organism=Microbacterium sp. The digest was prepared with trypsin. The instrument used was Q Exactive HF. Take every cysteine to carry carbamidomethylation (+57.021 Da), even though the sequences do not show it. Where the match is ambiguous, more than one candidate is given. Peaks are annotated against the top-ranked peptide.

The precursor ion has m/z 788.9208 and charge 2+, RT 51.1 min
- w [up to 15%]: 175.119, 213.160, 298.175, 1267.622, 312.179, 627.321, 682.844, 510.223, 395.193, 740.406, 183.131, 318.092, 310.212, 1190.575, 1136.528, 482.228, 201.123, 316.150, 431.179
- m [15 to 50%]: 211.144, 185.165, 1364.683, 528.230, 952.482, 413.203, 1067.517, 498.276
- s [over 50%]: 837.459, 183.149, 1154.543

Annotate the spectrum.
175.12 [y1] | 312.18 [y2] | 498.28 [y4] | 627.32 [y5] | 740.41 [y6] | 837.46 [y7] | 952.48 [y8] | 1067.52 [y9] | 1154.54 [y10] | 1267.62 [y11] | 1364.68 [y12] | 682.84 [y12(2+)] | 213.16 [b2] | 310.21 [b3] | 1136.53 [y10-H2O] | 185.17 [a2] | 183.15 [int IP-CO] | 201.12 [int LS] | 211.14 [int IP] | 298.18 [int PLS] | 316.15 [int LSD] | 318.09 [int SDD] | 413.20 [int PLSD] | 431.18 [int LSDD] | 528.23 [int PLSDD]

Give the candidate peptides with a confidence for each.
  VIPLSDDPIESVHR (prob. 0.99)